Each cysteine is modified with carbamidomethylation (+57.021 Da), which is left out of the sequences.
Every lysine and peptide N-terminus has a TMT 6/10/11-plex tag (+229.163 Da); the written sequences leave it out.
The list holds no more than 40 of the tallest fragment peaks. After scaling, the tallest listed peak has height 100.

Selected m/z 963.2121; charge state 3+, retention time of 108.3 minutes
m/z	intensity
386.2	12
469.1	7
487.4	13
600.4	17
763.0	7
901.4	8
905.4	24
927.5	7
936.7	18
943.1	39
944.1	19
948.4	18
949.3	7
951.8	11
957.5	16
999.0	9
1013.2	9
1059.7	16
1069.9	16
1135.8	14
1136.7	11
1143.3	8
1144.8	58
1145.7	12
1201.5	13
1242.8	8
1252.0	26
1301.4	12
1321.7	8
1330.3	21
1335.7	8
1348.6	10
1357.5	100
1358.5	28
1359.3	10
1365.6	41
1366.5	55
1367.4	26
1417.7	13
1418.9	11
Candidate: GVTIPYRPKPSSSPVIFAGGQDR
Confidence: firm, 99%
Lower-ranked matches: n/a
Monoisotopic mass: 2886.6122 Da | Cleavages seen: 11 of 22 | Observed mass: 2886.614 Da | Order not shown by the fragments: P5-R7, P8-K9, P10-S13, P14-V15, A18-D22
Fragment ions:
386.2	12	b2
469.1	7	?
487.4	13	b3
600.4	17	b4
763.0	7	?
901.4	8	?
905.4	24	b22³⁺
927.5	7	y16-H2O²⁺
936.7	18	y16²⁺
943.1	39	?
944.1	19	?
948.4	18	?
949.3	7	?
951.8	11	?
957.5	16	parent-H2O³⁺
999.0	9	?
1013.2	9	b15²⁺
1059.7	16	y10
1069.9	16	b16²⁺
1135.8	14	y19-H2O²⁺
1136.7	11	?
1143.3	8	b17²⁺
1144.8	58	y19²⁺
1145.7	12	?
1201.5	13	y20²⁺
1242.8	8	y21-H2O²⁺
1252.0	26	y21²⁺
1301.4	12	y22²⁺
1321.7	8	?
1330.3	21	?
1335.7	8	?
1348.6	10	?
1357.5	100	b22²⁺
1358.5	28	?
1359.3	10	?
1365.6	41	?
1366.5	55	?
1367.4	26	?
1417.7	13	y14
1418.9	11	y14 isotope

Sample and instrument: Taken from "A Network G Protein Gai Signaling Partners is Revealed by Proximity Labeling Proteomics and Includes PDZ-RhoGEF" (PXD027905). The sample was obtained from Homo sapiens. enzyme=trypsin. Which instrument and fragmentation? Orbitrap Fusion and CID. Fragments were measured at unit resolution, so match them within 0.5 m/z.